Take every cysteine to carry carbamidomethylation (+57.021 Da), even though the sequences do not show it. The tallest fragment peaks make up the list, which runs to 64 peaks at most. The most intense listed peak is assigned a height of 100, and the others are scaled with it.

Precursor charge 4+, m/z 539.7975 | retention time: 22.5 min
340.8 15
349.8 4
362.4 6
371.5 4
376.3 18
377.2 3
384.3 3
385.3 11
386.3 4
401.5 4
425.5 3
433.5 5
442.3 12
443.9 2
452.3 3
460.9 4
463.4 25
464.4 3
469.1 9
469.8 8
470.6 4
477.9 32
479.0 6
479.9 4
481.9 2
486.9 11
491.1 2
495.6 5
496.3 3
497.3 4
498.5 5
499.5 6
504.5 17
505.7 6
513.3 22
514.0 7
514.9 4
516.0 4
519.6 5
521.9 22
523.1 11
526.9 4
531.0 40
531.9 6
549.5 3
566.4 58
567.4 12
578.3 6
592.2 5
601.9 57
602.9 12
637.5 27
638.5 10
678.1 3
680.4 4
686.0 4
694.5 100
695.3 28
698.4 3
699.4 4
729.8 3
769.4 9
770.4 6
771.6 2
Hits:
1. KAAILNSANAAAANTTAKPETK - 99%
Modifications: none; Theoretical neutral mass: 2155.1597 Da; Bonds covered: 8 of 21; Organism: Eubacterium limosum; Neutral mass: 2155.161 Da; Residues the ladder does not order: K1-I4, N6-S7, A13-K22
Matched peaks:
b(4)+: 384.3
b(8)++: 385.3
b(9)++: 442.3
y(14)+++: 463.4
b(10)++: 477.9
b(5)+: 497.3
b(11)-H2O++: 504.5
b(11)++: 513.3
y(10)++: 531.0
y(11)++: 566.4
y(12)++: 601.9
y(13)++: 637.5
y(14)++: 694.5
b(7)+: 698.4
b(8)+: 769.4

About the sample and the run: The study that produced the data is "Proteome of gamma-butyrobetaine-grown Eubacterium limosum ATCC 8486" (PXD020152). The sample analysed here came from Eubacterium limosum. Sample details: strain: ATCC 8486; genome: CP019962.1; material: cells; treatment: gamma-butyrobetaine as growth substrate; dose: 50 mM; medium: defined anaerobic low salt medium. Enzyme: trypsin. Acquired on Orbitrap Fusion. Expect fragment mass errors of up to 0.5 m/z.